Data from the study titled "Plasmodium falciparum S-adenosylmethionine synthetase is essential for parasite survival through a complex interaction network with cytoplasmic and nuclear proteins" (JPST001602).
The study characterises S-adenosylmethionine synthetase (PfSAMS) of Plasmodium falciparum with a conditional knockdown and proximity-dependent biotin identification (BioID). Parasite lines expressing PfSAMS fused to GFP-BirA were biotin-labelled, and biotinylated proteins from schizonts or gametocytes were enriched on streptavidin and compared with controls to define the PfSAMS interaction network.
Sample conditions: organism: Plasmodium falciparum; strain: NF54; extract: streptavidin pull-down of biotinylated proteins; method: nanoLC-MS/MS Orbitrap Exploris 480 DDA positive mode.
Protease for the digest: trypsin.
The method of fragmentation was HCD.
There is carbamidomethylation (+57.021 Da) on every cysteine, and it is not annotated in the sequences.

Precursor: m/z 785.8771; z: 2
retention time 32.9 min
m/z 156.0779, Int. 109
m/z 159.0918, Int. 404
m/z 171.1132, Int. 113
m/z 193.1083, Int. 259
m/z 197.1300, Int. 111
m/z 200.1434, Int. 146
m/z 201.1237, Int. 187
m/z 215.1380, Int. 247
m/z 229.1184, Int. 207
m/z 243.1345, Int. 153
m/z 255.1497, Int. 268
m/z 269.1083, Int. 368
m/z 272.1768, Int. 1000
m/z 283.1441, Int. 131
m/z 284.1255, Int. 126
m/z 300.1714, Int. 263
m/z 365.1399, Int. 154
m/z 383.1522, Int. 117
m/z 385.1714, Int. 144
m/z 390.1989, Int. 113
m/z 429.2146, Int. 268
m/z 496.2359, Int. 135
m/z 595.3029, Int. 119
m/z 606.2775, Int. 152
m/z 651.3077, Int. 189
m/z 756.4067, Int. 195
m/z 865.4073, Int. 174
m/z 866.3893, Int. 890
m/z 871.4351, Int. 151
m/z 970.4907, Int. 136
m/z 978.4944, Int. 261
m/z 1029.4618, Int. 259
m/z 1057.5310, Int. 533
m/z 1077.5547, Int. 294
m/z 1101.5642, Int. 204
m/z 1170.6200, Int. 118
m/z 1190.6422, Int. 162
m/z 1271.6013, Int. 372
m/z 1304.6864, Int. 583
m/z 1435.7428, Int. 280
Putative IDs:
  WIELYPYSENEK, probability 99%
Formula: C74H103N15O23
Intensity explained: 38%
Backbone bonds with an ion: 7 of 11
Observed mass: 1569.740 Da
Order not fixed by the main ion series: W1-I2, S8-E9, N10-K12
Peak assignments: y3 at 390.1989, y5 at 606.2775, y6 2+ at 385.1714, y7 at 866.3893, y8 at 1029.4618, y10 at 1271.6013, b2 at 300.1714, b3 at 429.2146, a2 at 272.1768, W immonium at 159.0918